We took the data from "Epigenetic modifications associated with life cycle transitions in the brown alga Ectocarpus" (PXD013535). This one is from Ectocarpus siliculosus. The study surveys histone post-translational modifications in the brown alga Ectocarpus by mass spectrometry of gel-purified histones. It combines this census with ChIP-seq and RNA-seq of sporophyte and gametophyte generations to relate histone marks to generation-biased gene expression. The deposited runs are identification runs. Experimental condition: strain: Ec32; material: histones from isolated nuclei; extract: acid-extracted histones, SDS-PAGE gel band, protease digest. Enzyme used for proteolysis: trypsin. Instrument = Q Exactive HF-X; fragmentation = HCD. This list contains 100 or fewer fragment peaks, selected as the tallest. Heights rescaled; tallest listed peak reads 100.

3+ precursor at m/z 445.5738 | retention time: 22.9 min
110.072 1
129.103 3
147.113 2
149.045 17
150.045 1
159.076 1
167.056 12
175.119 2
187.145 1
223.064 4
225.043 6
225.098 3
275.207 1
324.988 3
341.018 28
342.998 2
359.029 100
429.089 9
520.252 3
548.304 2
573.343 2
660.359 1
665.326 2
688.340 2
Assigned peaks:
147.113 → y1 +K
275.207 → y2 +K
548.304 → y5 +ASD
520.252 → b4
688.340 → b6 +PA
129.103 → y1-H2O
First choice: RFTDPAVASDKK (confidence 90%)
Formula: C58H95N17O19
Mass error: +0.4 ppm
Matched intensity: 7%
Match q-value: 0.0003
Organism: Ectocarpus siliculosus
Precursor neutral mass: 1333.700 Da